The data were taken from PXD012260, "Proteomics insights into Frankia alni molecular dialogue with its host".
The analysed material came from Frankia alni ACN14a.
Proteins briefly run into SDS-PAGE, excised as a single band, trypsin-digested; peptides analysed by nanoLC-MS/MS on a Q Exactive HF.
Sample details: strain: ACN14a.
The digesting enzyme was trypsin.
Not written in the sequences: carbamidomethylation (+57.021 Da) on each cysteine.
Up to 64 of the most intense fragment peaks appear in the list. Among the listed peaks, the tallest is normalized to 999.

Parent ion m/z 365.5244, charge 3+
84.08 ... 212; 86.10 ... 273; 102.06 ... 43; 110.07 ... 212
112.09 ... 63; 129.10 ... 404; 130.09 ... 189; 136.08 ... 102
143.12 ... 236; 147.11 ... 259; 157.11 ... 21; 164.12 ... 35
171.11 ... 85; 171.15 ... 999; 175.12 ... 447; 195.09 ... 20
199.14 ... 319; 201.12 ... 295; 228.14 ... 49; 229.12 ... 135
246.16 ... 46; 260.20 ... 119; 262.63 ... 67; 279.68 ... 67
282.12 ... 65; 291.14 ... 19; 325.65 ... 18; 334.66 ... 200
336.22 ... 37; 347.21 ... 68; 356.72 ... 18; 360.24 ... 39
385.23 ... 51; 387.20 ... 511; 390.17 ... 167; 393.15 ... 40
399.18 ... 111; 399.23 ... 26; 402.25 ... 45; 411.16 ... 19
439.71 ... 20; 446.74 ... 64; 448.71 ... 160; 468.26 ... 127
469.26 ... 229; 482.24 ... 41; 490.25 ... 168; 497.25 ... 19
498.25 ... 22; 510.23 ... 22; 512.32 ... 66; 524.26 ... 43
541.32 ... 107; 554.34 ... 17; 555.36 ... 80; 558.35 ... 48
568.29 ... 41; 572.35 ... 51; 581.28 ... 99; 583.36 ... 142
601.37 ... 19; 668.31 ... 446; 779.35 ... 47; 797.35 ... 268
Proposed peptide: VVVESGHPDR, 0.99
Intensity explained: 57%
Cleavages seen: 8 of 9
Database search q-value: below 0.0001
Species: Frankia alni
Identified fragments:
y1	175.12
y3	387.20
y4	524.26
y4(2+)	262.63
y5	581.28
y5(2+)	291.14
y6	668.31
y6(2+)	334.66
y7	797.35
y7(2+)	399.18
y8(2+)	448.71
y9(2+)	498.25
b2	199.14
y1-H2O	157.11
y6-H2O(2+)	325.65
y7-H2O	779.35
y7-H2O(2+)	390.17
y8-H2O(2+)	439.71
a2	171.15
internal-GH	195.09
internal-VE-CO	201.12
internal-VE	229.12
internal-SGH	282.12
internal-ESGH	411.16
imm. E	102.06
imm. H	110.07
imm. R-NH3	112.09